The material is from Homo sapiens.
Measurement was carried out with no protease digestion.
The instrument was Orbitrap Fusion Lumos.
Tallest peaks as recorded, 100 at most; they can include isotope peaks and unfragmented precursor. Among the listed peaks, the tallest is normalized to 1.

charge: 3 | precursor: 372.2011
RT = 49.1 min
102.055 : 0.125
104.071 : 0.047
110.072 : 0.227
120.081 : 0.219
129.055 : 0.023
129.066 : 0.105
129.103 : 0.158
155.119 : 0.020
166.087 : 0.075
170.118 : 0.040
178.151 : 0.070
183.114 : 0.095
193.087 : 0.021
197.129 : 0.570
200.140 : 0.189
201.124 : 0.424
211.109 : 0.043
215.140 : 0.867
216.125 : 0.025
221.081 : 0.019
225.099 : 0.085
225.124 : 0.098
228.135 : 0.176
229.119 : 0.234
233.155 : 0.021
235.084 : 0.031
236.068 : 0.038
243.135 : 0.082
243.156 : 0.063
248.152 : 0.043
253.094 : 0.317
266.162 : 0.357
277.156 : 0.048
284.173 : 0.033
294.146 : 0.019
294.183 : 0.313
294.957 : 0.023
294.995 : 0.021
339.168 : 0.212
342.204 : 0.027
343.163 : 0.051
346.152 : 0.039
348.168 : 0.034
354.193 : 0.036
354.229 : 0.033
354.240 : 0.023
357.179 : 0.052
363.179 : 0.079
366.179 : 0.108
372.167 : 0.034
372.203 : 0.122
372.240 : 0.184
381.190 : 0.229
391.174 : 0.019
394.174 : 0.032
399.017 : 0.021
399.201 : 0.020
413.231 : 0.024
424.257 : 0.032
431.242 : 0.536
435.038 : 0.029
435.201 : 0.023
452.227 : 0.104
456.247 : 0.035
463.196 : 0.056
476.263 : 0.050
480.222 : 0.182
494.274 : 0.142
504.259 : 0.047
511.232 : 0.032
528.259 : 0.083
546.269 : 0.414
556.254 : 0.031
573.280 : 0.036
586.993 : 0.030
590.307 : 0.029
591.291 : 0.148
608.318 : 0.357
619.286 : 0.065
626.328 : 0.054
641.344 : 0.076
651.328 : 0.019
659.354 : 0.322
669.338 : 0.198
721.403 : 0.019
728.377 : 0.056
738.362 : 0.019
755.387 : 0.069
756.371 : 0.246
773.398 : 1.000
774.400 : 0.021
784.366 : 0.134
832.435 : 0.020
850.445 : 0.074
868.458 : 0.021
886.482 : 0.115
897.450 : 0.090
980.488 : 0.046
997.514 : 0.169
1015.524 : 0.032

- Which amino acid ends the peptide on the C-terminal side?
  F, that is, phenylalanine.

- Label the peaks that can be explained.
  166.087: y1 +F
294.183: y2 +K
431.242: y3 +H
216.125: y3²⁺
546.269: y4 +D
659.354: y5 +I
773.398: y6 +N
886.482: y7 +I
1015.524: y8 +E
229.119: b2 +VE
342.204: b3 +I
456.247: b4 +N
277.156: y2-NH3
413.231: y3-H2O
528.259: y4-H2O
641.344: y5-H2O
755.387: y6-H2O
756.371: y6-NH3
997.514: y8-H2O
211.109: b2-H2O
201.124: a2
372.203: p³⁺
200.140: internal IN-CO
215.140: internal EI-CO
225.099: internal DH-CO
225.124: internal EI-H2O
228.135: internal IN
243.135: internal EI
253.094: internal DH
266.162: internal HK
339.168: internal EIN-H2O
343.163: internal NID
357.179: internal EIN
366.179: internal IDH
381.190: internal DHK
480.222: internal NIDH
494.274: internal IDHK
102.055: imm(E)
110.072: imm(H)
120.081: imm(F)
774.400: y6 M+1

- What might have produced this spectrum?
  1) VEINIDHKF (0.99)

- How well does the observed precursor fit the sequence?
  With a calculated m/z of 372.2012, the error comes to -0.3 ppm.